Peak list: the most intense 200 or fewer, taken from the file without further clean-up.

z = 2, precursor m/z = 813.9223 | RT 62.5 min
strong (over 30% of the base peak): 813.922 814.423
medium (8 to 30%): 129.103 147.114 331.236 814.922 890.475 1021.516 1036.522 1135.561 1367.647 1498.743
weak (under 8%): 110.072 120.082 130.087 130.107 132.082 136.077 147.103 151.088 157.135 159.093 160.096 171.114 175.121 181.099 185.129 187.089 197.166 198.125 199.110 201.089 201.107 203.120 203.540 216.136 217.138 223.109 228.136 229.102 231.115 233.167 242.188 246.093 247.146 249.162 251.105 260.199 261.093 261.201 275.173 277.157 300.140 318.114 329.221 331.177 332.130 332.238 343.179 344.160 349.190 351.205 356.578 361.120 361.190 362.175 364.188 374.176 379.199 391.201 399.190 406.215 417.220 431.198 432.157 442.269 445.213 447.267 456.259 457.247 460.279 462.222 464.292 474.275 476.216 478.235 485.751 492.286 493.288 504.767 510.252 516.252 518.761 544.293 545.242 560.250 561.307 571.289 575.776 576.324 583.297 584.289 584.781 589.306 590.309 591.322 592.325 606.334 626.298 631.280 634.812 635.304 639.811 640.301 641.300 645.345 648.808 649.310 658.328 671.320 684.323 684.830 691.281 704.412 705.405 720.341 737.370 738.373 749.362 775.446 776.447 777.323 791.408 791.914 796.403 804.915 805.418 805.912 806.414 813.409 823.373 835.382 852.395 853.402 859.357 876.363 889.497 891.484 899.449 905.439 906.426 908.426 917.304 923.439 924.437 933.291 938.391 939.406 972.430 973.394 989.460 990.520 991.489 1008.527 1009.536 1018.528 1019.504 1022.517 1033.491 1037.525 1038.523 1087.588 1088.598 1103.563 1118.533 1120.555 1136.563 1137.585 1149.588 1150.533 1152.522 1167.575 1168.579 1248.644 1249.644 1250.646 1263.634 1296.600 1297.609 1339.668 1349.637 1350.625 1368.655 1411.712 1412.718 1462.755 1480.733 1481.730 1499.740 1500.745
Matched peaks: 147.114 -> y1 +K | 260.199 -> y2 +I | 331.236 -> y3 +A | 460.279 -> y4 +E | 591.322 -> y5 +M | 704.412 -> y6 +I | 775.446 -> y7 +A | 890.475 -> y8 +D | 1021.516 -> y9 +M | 1135.561 -> y10 +N | 1248.644 -> y11 +L | 1411.712 -> y12 +Y | 1498.743 -> y13 +S | 216.136 -> b2 +KS | 379.199 -> b3 +Y | 492.286 -> b4 +L | 606.334 -> b5 +N | 737.370 -> b6 +M | 852.395 -> b7 +D | 923.439 -> b8 +A | 462.222 -> b8++ | 1036.522 -> b9 +I | 518.761 -> b9++ | 1167.575 -> b10 +M | 584.289 -> b10++ | 1296.600 -> b11 +E | 648.808 -> b11++ | 1367.647 -> b12 +A | 684.323 -> b12++ | 1480.733 -> b13 +I | 129.103 -> y1-H2O | 130.087 -> y1-NH3 | 242.188 -> y2-H2O | 442.269 -> y4-H2O | 1118.533 -> y10-NH3 | 198.125 -> b2-H2O | 199.110 -> b2-NH3 | 361.190 -> b3-H2O | 362.175 -> b3-NH3 | 474.275 -> b4-H2O | 589.306 -> b5-NH3 | 720.341 -> b6-NH3 | 835.382 -> b7-NH3 | 1019.504 -> b9-NH3 | 510.252 -> b9-NH3++ | 1150.533 -> b10-NH3 | 575.776 -> b10-NH3++ | 640.301 -> b11-NH3++ | 1349.637 -> b12-H2O | 351.205 -> a3 | 464.292 -> a4 | 1008.527 -> a9 | 804.915 -> precursor-H2O++ | 805.418 -> precursor-NH3++ | 813.922 -> precursor++ | 157.135 -> internal AI-CO | 185.129 -> internal AI | 201.089 -> internal EA | 223.109 -> internal SY-CO | 228.136 -> internal LN | 246.093 -> internal NM | 249.162 -> internal YL-CO | 251.105 -> internal SY | 261.093 -> internal ME | 277.157 -> internal YL | 318.114 -> internal MDA | 332.130 -> internal MEA | 361.120 -> internal NMD | 364.188 -> internal SYL | 374.176 -> internal IME | 391.201 -> internal YLN | 431.198 -> internal MDAI | 432.157 -> internal NMDA | 445.213 -> internal AIME | 478.235 -> internal SYLN | 136.077 -> imm Y | 130.107 -> y1-H2O 13C | 217.138 -> b2 13C | 261.201 -> y2 13C | 332.238 -> y3 13C | 493.288 -> b4 13C | 590.309 -> b5-NH3 13C | 592.325 -> y5 13C | 649.310 -> b11++ 13C | 684.830 -> b12++ 13C | 738.373 -> b6 13C | 776.447 -> y7 13C | 814.423 -> precursor++ 13C | 814.922 -> precursor++ 13C2 | 853.402 -> b7 13C | 891.484 -> y8 13C | 924.437 -> b8 13C | 1009.536 -> a9 13C | 1022.517 -> y9 13C | 1037.525 -> b9 13C | 1038.523 -> b9 13C2 | 1136.563 -> y10 13C | 1168.579 -> b10 13C | 1249.644 -> y11 13C | 1250.646 -> y11 13C2 | 1297.609 -> b11 13C | 1368.655 -> b12 13C | 1412.718 -> y12 13C | 1481.730 -> b13 13C | 1499.740 -> y13 13C | 1500.745 -> y13 13C2
Candidate: KSYLNMDAIMEAIK - firm
Modifications: none
Formula: C71H119N17O22S2
Monoisotopic mass: 1625.8157 Da
From protein: Propionyl-CoA carboxylase alpha chain, mitochondrial (PCCA, P05165)
Taxon: Homo sapiens
Order not shown by the fragments: none

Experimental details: Biological source: Homo sapiens. Note that fragmentation was by HCD.